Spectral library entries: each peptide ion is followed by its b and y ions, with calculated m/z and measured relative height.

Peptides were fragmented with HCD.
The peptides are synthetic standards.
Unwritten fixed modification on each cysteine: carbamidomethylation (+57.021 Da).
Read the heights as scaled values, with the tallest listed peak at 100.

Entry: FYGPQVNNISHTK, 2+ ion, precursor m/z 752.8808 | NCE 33
[147.113, 19] y1
[248.160, 38] y2
[311.139, 23] b2
[368.160, 14] b3
[385.219, 38] y3
[472.251, 67] y4
[569.304, 78] y10++
[585.336, 19] y5
[597.815, 53] y11++
[679.347, 13] y12++
[699.378, 25] y6
[813.421, 100] y7
[912.490, 82] y8
[1040.548, 29] y9
[1137.601, 37] y10
[1194.623, 93] y11

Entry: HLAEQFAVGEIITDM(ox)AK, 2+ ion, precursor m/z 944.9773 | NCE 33
[147.113, 15] y1
[218.150, 10] y2
[251.150, 100] b2
[322.187, 18] b3
[365.185, 16] y3
[451.230, 19] b4
[477.246, 3] b9++
[480.212, 12] y4
[579.289, 20] b5
[581.260, 18] y5
[598.309, 3] b11++
[694.344, 14] y6
[726.357, 41] b6
[797.394, 24] b7
[807.428, 8] y7
[896.462, 23] b8
[953.484, 6] b9
[993.492, 23] y9
[1082.526, 21] b10
[1092.561, 12] y10
[1163.598, 12] y11
[1195.611, 13] b11
[1308.695, 8] b12
[1310.666, 8] y12
[1438.725, 5] y13
[1524.769, 3] b14
[1638.804, 13] y15

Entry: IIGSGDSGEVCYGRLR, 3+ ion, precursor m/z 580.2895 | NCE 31
[175.119, 2] y1
[227.175, 5] b2
[462.248, 2] y7++
[598.796, 16] y10++
[656.309, 2] y11++
[684.820, 5] y12++
[728.336, 6] y13++
[756.847, 100] y14++
[813.389, 15] y15++

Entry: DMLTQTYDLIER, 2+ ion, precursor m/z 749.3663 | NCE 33
[175.119, 24] y1
[247.075, 95] b2
[304.162, 13] y2
[360.159, 21] b3
[417.246, 12] y3
[461.206, 11] b4
[530.330, 39] y4
[645.357, 23] y5
[808.420, 45] y6
[909.468, 90] y7
[968.403, 2] b8
[1037.526, 61] y8
[1138.574, 100] y9
[1251.658, 20] y10

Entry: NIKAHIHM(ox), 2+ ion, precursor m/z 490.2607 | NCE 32
[166.053, 38] y1
[228.134, 14] b2
[303.112, 70] y2
[376.697, 25] y6++
[407.738, 19] b7++
[416.196, 32] y3
[427.266, 15] b4
[433.239, 20] y7++
[553.255, 27] y4
[564.325, 16] b5
[624.292, 64] y5
[677.409, 35] b6
[752.387, 100] y6

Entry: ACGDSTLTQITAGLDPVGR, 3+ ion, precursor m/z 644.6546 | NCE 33
[175.119, 9] y1
[214.634, 4] y4++
[232.075, 13] b2
[232.140, 3] y2
[289.096, 1] b3
[331.209, 2] y3
[404.123, 5] b4
[428.262, 100] y4
[491.155, 2] b5
[543.289, 17] y5
[592.203, 7] b6
[656.373, 8] y6
[705.287, 8] b7
[713.394, 56] y7
[784.431, 43] y8
[806.335, 2] b8
[885.479, 49] y9
[934.393, 12] b9
[998.563, 10] y10
[1047.478, 2] b10
[1126.621, 2] y11
[1227.669, 3] y12

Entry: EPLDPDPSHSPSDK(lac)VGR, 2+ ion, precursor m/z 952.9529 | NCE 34
[175.119, 31] y1
[227.103, 12] b2
[527.767, 13] y9++
[531.325, 43] y4
[571.283, 10] y10++
[619.810, 72] y11++
[725.850, 82] y13++
[783.363, 11] y14++
[830.437, 75] y7
[888.432, 16] y16++
[917.469, 71] y8
[1054.528, 29] y9
[1141.560, 14] y10
[1238.612, 100] y11
[1450.692, 32] y13

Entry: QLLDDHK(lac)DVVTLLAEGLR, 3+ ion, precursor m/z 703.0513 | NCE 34
[175.119, 100] y1
[242.150, 12] b2
[288.203, 50] y2
[345.224, 26] y3
[474.267, 16] y4
[519.249, 11] b8++
[545.304, 62] y5
[568.783, 9] b9++
[771.472, 33] y7
[872.520, 68] y8
[971.588, 27] y9
[1136.558, 9] b9
[1185.684, 15] y11

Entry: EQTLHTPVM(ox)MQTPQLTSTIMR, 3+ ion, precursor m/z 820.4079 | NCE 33
[175.119, 32] y1
[258.108, 4] b2
[306.159, 4] y2
[359.156, 3] b3
[419.243, 2] y3
[453.738, 2] b8++
[520.291, 5] y4
[523.787, 17] y9++
[527.255, 8] b9++
[607.323, 11] y5
[609.299, 7] b5
[707.329, 2] b12++
[708.371, 31] y6
[710.347, 19] b6
[821.455, 38] y7
[875.438, 12] y15++
[949.514, 14] y8
[1046.566, 100] y9
[1053.503, 11] b9
[1147.614, 19] y10
[1165.587, 21] y20++
[1275.673, 3] y11
[1312.602, 4] b11
[1406.713, 3] y12
[1413.650, 4] b12

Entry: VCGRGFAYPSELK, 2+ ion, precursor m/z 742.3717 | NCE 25
[147.113, 36] y1
[260.197, 68] y2
[389.239, 11] y3
[456.213, 10] b8++
[573.324, 82] y5
[612.777, 32] b11++
[669.319, 22] b12++
[677.319, 13] b6
[736.388, 17] y6
[748.356, 16] b7
[807.425, 9] y7
[911.419, 100] b8
[1095.504, 13] b10
[1224.547, 98] b11
[1337.631, 42] b12

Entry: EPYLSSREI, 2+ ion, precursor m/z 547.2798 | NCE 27
[132.102, 2] y1
[417.246, 3] y3
[434.232, 3] y7++
[482.759, 6] y8++
[504.278, 26] y4
[591.310, 100] y5
[704.394, 27] y6
[867.457, 20] y7

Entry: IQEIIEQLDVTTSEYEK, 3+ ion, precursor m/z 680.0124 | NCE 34
[147.113, 20] y1
[242.150, 48] b2
[276.155, 13] y2
[371.193, 99] b3
[439.219, 30] y3
[484.277, 76] b4
[568.261, 16] y4
[597.361, 29] b5
[655.293, 36] y5
[726.403, 18] b6
[756.341, 47] y6
[854.462, 17] b7
[857.389, 100] y7
[956.457, 41] y8
[1071.484, 59] y9
[1082.573, 7] b9
[1184.568, 21] y10